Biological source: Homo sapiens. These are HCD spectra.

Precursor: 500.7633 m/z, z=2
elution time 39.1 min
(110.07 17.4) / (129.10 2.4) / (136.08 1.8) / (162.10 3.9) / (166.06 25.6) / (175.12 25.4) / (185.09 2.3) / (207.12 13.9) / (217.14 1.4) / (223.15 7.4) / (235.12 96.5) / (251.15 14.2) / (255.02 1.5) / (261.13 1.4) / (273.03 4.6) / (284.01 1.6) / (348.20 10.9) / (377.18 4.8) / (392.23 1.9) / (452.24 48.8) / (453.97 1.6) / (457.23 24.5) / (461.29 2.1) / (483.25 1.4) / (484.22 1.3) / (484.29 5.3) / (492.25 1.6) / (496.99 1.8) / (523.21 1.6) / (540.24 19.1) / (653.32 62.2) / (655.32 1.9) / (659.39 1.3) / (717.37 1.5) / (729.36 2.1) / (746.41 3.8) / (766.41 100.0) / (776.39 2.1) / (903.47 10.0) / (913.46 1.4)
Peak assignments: y1 (175.12) | y3 (377.18) | y4 (540.24) | y5 (653.32) | y6 (766.41) | y7 (903.47) | y7(2+) (452.24) | b2 (235.12) | b3 (348.20) | b4 (461.29) | y4-NH3 (523.21) | a2 (207.12) | precursor-NH3(2+) (492.25) | int HL-CO (223.15) | int HL (251.15) | H immonium (110.07) | Y immonium (136.08)
Putative peptide: PHLLYSDR
ID confidence: high
Alternatives: none
Chemical formula: C45H69N13O13; Error: -1.7 ppm; Cleavages seen: 6 of 7; Source protein: Putative RNA-binding protein 15B (RBM15B, Q8NDT2); Species: Homo sapiens; Precursor neutral mass: 999.512 Da; Order not shown by the fragments: S6-D7